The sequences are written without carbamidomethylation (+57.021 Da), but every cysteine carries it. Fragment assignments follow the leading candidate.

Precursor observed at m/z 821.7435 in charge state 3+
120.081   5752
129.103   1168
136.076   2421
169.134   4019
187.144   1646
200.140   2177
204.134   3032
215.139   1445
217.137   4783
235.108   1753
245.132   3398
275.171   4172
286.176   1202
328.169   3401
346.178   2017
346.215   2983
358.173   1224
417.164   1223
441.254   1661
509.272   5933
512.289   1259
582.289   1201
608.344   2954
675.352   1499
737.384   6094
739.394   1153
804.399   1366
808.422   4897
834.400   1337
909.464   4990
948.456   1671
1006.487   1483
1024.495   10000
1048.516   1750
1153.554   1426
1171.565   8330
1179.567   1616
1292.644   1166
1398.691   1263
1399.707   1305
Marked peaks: {"y10": 1024.495, "y11": 1171.565, "y7": 737.384, "y5": 509.272, "imm. F": 120.081, "y9": 909.464, "y8": 808.422, "a2": 217.137, "y3": 275.171, "b3-18": 328.169, "b2": 245.132, "y2": 204.134, "y6": 608.344, "imm. Y": 136.076, "b3": 346.178, "int AY": 235.108, "b9-18": 948.456, "b4-18": 441.254, "int TI-28": 187.144, "b11": 1179.567, "b6-18": 675.352, "y10-18": 1006.487, "int TI": 215.139, "y11-18": 1153.554, "b7-18": 804.399, "y13": 1398.691, "b5-18": 512.289, "int SGVN": 358.173, "int DTAE": 417.164, "int TIA": 286.176, "y1-18": 129.103, "b12": 1292.644}
Interpretation: LMTIAYESGVNLFDTAEVYAAGK
Confidence: 99%
Formula: C111H171N25O36S; Monoisotopic mass: 2462.2039 Da; Precursor mass error: +1.9 ppm; Share of listed intensity explained: 86%; Bond coverage: 13 of 22; Protein match: Voltage-gated potassium channel subunit beta-1 (KCNAB1, Q14722); Observed mass: 2462.209 Da

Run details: The sample was taken from Homo sapiens. Protein digestion was performed with trypsin. Method used for fragmentation: HCD.